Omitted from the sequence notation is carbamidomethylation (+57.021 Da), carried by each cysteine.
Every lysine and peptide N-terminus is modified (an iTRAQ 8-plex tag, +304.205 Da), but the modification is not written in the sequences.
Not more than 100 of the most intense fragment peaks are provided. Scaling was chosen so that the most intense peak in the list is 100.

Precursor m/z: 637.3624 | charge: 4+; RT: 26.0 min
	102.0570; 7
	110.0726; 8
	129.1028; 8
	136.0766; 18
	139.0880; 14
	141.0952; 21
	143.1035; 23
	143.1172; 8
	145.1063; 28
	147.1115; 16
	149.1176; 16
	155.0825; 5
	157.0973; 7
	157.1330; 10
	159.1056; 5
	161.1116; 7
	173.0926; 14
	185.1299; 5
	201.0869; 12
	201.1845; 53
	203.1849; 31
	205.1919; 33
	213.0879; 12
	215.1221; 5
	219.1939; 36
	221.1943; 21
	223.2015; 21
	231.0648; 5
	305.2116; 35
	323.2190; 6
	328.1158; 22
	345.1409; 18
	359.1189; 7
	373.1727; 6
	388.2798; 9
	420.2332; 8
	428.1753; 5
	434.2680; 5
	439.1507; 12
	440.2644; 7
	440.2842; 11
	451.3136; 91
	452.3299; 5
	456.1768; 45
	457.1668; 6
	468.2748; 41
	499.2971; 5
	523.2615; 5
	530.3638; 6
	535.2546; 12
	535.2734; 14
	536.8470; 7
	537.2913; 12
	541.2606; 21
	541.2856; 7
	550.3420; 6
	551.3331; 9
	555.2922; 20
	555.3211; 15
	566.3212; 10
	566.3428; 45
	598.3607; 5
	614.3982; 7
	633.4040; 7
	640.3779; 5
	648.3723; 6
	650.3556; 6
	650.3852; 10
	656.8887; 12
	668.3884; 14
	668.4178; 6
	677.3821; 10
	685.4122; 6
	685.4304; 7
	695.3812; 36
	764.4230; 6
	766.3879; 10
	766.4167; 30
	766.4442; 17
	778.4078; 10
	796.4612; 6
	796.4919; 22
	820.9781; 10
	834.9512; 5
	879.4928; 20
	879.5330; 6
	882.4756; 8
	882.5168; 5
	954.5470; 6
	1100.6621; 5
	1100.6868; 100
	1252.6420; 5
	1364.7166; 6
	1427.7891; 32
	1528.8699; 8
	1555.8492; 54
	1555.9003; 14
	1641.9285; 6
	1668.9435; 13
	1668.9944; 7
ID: YSLKPNDQILAEDK 0.90
Calculated monoisotopic mass: 2545.4520 Da
Explained intensity: 32%
Backbone bonds with an ion: 8 of 13
Species: Felis catus
Assignments: immonium Y (136.0766); whole tag (305.2116); y5++ (440.2644); a1 (440.2842); y1 (451.3136); b1 (468.2748); b2-H2O (537.2913); y2 (566.3428); b3-H2O (650.3852); b3 (668.3884); y3-H2O (677.3821); y3 (695.3812); y4 (766.4167); y5 (879.4928); b10-NH3++ (882.5168); b4 (1100.6868)

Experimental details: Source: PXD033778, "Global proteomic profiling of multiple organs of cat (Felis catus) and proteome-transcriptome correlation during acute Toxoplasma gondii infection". Sample species: Felis catus. Digestion protease: trypsin. Measurements were performed with TripleTOF 5600 as the instrument.